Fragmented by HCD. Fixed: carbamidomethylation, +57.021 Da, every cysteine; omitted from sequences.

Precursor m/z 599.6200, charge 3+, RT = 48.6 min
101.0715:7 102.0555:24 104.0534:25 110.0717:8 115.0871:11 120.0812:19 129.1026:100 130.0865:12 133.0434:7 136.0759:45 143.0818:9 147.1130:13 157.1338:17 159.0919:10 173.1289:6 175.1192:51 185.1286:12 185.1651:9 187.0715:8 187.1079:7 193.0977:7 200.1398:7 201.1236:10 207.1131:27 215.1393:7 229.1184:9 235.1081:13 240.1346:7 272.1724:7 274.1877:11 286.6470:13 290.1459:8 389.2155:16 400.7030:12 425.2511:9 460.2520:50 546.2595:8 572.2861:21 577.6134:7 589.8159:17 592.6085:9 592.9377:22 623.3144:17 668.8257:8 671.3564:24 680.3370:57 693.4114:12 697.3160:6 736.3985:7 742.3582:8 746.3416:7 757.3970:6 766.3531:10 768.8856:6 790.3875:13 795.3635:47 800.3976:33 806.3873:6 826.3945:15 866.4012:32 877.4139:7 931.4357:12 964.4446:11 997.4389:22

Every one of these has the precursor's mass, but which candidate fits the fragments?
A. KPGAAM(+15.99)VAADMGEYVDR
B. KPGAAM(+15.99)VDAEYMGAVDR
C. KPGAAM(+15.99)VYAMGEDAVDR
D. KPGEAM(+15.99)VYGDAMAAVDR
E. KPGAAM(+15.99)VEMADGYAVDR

E
Ion types: b and y; matched: 7 for A, 8 for B, 8 for C, 4 for D and 16 for E.

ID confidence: 90%
Ions assigned: {"102.0555": "imm. E", "104.0534": "imm. M", "115.0871": "internal-AA-CO", "136.0759": "imm. Y", "143.0818": "internal-AA", "175.1192": "y1", "187.0715": "internal-AD", "201.1236": "internal-VE-CO", "207.1131": "internal-YA-CO", "229.1184": "internal-VE", "235.1081": "internal-YA", "286.6470": "b6^2+", "290.1459": "y2", "389.2155": "y3", "400.7030": "b8^2+", "425.2511": "b5", "460.2520": "y4", "572.2861": "b6", "623.3144": "y5", "671.3564": "b7", "680.3370": "y6", "736.3985": "b8-CH4SO", "795.3635": "y7", "800.3976": "b8", "866.4012": "y8", "931.4357": "b9", "997.4389": "y9"}